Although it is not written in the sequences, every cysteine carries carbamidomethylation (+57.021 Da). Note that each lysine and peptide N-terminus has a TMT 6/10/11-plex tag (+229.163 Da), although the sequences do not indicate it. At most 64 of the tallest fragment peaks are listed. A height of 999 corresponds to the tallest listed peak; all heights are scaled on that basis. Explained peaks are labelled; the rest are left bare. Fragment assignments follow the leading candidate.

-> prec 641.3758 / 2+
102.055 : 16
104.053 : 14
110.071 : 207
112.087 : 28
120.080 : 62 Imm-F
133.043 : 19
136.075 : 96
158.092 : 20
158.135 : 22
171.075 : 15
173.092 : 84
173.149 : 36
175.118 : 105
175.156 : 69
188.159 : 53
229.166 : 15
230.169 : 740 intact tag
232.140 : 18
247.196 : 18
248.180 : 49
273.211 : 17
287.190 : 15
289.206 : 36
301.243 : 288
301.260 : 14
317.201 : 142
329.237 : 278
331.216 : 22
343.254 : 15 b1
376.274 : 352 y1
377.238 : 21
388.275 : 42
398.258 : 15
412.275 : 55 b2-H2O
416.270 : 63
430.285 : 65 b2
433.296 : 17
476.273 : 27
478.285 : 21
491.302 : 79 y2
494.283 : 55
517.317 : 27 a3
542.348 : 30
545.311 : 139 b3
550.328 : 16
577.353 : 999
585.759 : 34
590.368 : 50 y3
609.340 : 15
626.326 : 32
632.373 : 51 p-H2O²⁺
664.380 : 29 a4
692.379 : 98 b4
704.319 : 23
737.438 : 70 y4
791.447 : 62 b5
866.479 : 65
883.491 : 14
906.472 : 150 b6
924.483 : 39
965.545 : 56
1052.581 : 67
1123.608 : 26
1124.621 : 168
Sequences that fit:
1. ISDFVDK | 0.98
Modifications: only the fixed ones
Calculated mass: 1280.7382 Da
Precursor error: -0.9 ppm
Bonds covered: 6 of 6
Residues the ladder does not order: none

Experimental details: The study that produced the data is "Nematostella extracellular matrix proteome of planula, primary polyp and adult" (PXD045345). Sample source (organism): Nematostella vectensis. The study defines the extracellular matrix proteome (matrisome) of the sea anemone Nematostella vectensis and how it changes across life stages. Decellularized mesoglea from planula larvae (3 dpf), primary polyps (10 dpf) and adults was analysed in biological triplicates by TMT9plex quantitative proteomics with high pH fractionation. Enzyme used for proteolysis: trypsin. Instrument for these spectra: Q Exactive.